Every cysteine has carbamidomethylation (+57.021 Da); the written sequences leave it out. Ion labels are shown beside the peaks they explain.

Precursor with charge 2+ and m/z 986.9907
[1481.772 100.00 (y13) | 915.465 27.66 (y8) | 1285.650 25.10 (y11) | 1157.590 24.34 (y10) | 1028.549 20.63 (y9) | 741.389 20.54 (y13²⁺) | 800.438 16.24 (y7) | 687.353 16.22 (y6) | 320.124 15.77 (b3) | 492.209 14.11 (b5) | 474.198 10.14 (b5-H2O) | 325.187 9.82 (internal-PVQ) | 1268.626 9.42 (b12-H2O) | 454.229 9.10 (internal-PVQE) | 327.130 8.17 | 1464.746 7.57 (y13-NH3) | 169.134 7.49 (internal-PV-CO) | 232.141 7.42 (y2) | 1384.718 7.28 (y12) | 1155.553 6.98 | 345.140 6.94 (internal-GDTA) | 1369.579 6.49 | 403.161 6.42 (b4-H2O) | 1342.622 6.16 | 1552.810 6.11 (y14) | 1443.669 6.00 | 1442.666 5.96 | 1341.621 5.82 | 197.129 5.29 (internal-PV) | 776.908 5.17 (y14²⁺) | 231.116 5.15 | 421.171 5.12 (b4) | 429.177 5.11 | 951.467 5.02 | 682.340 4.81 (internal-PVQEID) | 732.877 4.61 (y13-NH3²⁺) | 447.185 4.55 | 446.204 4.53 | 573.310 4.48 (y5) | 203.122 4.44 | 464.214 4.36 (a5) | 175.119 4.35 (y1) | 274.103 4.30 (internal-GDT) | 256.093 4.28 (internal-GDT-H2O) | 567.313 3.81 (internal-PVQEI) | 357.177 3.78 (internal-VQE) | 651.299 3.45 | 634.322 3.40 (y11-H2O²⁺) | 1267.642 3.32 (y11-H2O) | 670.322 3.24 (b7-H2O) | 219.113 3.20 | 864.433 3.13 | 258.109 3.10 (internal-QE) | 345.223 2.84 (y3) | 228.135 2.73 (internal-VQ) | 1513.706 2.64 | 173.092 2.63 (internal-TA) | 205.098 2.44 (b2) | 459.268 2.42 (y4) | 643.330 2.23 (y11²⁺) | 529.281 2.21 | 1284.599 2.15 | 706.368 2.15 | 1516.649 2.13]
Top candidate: FGDTAPVQEIDINNNLGR
Conf.: confident
Modified residues: none | Monoisotopic mass: 1971.9650 Da | Precursor mass error: +0.9 ppm | Explained intensity: 83% | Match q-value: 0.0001 | Precursor neutral mass: 1971.967 Da | Order not fixed by the main ion series: F1-G2

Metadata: Taxon: Synechocystis sp. PCC 6803 substr. GT-I. Cleaved with trypsin. The instrument was Q Exactive HF, and the fragmentation method was HCD.